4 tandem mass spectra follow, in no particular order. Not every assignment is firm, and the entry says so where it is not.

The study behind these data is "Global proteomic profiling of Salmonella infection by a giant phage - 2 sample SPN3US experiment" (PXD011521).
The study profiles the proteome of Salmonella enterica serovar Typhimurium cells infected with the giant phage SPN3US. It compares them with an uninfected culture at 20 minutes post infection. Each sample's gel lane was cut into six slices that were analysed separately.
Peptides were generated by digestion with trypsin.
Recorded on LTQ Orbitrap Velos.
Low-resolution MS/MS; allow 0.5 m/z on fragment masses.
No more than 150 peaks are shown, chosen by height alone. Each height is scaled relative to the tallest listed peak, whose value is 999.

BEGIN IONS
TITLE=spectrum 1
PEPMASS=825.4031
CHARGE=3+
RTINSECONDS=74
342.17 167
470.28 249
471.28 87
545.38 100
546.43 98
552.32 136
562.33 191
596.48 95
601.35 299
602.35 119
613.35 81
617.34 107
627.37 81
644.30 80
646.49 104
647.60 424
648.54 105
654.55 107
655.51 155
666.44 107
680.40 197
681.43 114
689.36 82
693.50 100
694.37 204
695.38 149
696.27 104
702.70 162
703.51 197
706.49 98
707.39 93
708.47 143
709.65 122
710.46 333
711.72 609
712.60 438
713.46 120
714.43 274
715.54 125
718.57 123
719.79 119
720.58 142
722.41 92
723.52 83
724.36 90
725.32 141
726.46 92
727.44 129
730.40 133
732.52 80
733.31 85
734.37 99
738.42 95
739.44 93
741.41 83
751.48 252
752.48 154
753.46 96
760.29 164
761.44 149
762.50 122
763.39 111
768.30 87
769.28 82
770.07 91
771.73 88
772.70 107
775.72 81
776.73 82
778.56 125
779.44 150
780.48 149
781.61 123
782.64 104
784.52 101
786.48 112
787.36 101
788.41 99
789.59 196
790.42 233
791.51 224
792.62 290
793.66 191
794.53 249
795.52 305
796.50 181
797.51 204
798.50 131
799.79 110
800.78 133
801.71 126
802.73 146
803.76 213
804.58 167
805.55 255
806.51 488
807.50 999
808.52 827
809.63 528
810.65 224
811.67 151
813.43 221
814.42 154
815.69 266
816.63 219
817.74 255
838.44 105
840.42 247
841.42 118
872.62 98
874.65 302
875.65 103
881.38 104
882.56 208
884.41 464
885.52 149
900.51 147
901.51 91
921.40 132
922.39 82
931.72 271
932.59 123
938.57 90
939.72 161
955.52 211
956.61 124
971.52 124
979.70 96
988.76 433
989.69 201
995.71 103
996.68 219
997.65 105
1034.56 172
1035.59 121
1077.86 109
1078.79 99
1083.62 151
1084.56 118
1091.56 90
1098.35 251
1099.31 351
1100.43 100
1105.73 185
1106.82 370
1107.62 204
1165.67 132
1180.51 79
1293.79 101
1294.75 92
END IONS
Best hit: VYGYNNIPDEPIQAGLIM(ox)GTHR (weak, 50%); else VYGYNNIPDEP(ox)IQAGLIMGTHR (very weak, 10%)
Identified fragments (top candidate): 470.28 = y4; 617.34 = y5; 730.40 = y6; 900.51 = y8; 971.52 = y9; 1099.31 = y10; 655.51 = y12 2+; 939.72 = y17 2+; 996.68 = y18 2+; 1106.82 = y20 2+; 921.40 = b8; 1165.67 = b10; 807.50 = b15-H2O 2+ or b7-NH3; 882.56 = y16 2+ or y8-H2O; 471.28 = y4 isotope; 901.51 = y8 isotope; 922.39 = b8 isotope; 1100.43 = y10 isotope

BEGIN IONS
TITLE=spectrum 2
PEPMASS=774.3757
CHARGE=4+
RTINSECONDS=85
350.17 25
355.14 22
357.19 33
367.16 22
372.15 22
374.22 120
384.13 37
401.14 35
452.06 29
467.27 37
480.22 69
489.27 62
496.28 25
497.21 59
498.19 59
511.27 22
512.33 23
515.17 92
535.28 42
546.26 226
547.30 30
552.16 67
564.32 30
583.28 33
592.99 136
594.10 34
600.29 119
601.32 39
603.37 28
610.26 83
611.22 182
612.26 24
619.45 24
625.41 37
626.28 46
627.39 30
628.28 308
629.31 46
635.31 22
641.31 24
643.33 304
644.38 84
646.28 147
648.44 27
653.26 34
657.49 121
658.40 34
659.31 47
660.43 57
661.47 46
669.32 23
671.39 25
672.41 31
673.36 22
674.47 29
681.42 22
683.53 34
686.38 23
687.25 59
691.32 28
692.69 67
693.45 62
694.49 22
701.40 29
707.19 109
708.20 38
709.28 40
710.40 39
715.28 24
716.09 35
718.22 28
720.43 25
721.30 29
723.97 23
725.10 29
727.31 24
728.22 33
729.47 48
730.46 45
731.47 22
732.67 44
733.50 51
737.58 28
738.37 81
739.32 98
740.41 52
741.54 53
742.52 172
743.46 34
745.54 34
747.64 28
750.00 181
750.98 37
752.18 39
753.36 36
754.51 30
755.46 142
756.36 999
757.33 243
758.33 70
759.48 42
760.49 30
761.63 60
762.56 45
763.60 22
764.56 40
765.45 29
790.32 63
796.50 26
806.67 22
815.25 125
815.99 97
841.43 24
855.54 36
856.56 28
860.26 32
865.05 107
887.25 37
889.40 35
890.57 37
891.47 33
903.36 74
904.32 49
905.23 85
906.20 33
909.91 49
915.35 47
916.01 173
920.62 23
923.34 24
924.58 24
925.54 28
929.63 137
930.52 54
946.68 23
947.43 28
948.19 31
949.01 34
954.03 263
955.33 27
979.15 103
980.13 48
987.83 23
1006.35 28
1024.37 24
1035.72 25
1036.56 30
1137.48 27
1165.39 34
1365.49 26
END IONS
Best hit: SFDPM(ox)ISETLVEVMNAEGPQLHTHAVPK isolated at M+1 (moderate, 70%); else SFDP(ox)MISETLVEVMNAEGPQLHTHAVPK isolated at M+1 (very weak, 10%); else SFDPM(ox)ISETLVEVMN(deam)AEGPQLHTHAVPK (very weak, 5%)
Identified fragments (top candidate): 592.99 = y11 2+; 657.49 = y12 2+; 750.00 = y14 2+; 815.25 = y15 2+; 865.05 = y16 2+; 929.63 = y17 2+; 979.15 = y18 2+; 954.03 = y26 3+; 350.17 = b3; 707.19 = b6; 923.34 = b8; 1024.37 = b9; 1137.48 = b10; 905.23 = b8-H2O; 708.20 = b6 isotope; 906.20 = b8-H2O isotope

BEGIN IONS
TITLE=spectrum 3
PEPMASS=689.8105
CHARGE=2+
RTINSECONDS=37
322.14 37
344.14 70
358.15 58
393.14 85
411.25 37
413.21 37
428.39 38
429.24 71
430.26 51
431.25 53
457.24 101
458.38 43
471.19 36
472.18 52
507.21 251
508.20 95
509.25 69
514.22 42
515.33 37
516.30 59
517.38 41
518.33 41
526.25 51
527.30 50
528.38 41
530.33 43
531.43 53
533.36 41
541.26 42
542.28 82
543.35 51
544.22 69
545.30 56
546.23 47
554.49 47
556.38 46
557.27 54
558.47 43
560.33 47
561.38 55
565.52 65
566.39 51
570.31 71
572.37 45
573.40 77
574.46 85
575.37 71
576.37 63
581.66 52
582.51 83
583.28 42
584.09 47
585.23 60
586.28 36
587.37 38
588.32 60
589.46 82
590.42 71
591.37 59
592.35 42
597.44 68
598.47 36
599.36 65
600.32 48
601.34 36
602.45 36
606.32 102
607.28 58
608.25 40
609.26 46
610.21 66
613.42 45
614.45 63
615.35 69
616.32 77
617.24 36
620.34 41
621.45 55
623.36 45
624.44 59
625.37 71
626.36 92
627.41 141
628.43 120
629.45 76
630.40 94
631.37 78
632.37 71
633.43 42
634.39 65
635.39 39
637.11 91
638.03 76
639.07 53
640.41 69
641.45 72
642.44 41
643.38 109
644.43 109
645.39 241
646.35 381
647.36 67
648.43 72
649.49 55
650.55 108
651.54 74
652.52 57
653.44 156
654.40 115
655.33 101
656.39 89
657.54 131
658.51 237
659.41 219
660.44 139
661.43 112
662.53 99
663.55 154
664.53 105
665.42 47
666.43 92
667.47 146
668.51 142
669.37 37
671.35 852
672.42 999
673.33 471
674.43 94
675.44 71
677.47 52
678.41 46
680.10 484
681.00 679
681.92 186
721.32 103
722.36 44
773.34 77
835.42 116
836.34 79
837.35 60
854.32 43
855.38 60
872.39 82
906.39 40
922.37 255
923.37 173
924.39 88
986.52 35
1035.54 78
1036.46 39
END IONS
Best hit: VDQ(deam)LSNDVNAM(ox)R (strong, 95%)
Modifications: deamidation on Q3 and oxidation on M11
Elemental formula: C54H91N17O23S
Mass error: -9.4 ppm
Share of listed intensity explained: 20%
Identified fragments: 322.14 = y2; 393.14 = y3; 507.21 = y4; 606.32 = y5; 721.32 = y6; 835.42 = y7; 922.37 = y8; 1035.54 = y9; 344.14 = b3; 457.24 = b4; 544.22 = b5; 658.51 = b6; 773.34 = b7; 872.39 = b8; 986.52 = b9; 526.25 = b5-H2O; 681.00 = precursor-H2O 2+; 458.38 = b4 isotope; 508.20 = y4 isotope; 722.36 = y6 isotope; 836.34 = y7 isotope; 923.37 = y8 isotope; 1036.46 = y9 isotope

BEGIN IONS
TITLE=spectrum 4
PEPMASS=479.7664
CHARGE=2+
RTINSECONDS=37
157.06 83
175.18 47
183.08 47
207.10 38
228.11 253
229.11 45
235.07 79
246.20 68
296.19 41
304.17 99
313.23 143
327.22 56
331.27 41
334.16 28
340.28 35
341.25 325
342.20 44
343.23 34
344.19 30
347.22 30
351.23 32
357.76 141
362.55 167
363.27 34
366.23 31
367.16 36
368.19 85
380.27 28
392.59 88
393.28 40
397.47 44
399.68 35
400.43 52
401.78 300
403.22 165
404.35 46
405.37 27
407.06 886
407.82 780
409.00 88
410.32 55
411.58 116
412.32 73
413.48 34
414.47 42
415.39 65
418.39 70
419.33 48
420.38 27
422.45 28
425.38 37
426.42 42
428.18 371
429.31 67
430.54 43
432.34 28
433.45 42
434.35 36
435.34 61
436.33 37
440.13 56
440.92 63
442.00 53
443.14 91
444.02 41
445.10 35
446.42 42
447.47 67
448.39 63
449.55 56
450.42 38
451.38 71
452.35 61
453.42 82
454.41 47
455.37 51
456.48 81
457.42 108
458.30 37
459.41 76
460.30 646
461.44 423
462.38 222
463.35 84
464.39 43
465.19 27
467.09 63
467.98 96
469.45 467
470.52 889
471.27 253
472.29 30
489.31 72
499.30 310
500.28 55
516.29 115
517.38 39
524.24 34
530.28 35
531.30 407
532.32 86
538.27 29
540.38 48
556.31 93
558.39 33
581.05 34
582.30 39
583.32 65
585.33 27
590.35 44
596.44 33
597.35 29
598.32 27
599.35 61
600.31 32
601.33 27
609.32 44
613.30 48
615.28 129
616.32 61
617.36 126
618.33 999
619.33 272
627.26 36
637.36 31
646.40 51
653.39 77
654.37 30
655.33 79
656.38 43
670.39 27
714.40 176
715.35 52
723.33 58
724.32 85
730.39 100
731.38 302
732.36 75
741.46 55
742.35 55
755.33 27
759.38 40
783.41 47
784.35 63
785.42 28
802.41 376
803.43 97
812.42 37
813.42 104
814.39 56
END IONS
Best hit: GVALSAGVQ(deam)R (very strong, 99%)
Modifications: deamidation on Q9
Elemental formula: C40H71N13O14
Mass error: -6.4 ppm
Share of listed intensity explained: 43%
Identified fragments: 175.18 = y1; 304.17 = y2; 403.22 = y3; 460.30 = y4; 531.30 = y5; 618.33 = y6; 731.38 = y7; 802.41 = y8; 401.78 = y8 2+; 157.06 = b2; 228.11 = b3; 341.25 = b4; 428.18 = b5; 499.30 = b6; 556.31 = b7; 655.33 = b8; 714.40 = y7-NH3; 538.27 = b7-H2O; 637.36 = b8-H2O; 313.23 = a4; 470.52 = precursor-H2O 2+; 404.35 = y3 isotope; 429.31 = b5 isotope; 500.28 = b6 isotope; 532.32 = y5 isotope; 619.33 = y6 isotope; 656.38 = b8 isotope; 715.35 = y7-NH3 isotope; 732.36 = y7 isotope; 803.43 = y8 isotope